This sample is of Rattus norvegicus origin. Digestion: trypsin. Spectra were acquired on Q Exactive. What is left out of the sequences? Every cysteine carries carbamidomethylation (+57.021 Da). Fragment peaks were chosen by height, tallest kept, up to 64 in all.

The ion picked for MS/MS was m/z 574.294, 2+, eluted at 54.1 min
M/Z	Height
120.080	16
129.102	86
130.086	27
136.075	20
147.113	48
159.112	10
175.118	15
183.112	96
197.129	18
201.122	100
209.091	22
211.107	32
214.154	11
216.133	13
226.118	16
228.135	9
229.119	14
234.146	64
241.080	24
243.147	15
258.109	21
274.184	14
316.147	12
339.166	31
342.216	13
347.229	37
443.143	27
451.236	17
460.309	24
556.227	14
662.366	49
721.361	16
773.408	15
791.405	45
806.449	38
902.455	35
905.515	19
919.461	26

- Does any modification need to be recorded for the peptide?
  The answer is no.

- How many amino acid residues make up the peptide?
  10 residues.

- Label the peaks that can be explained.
    129.10 y1-H2O
  130.09 y1-NH3
  147.11 y1
  201.12 a2
  211.11 b2-H2O
  216.13 y2-H2O
  228.14 internal VQ
  229.12 b2
  234.15 y2
  258.11 internal QE
  316.15 internal SDL
  339.17 b3-H2O
  347.23 y3
  451.24 y8-H2O²⁺
  460.31 y4
  556.23 b5-NH3
  662.37 y6
  773.41 y7-H2O
  791.41 y7
  902.46 y8-NH3
  919.46 y8

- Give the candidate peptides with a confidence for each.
  - EVQESDLLSK	0.99

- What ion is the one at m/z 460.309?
  m/z 460.309 corresponds to y4, i.e. the last 4 residues (LLSK), charge 1+.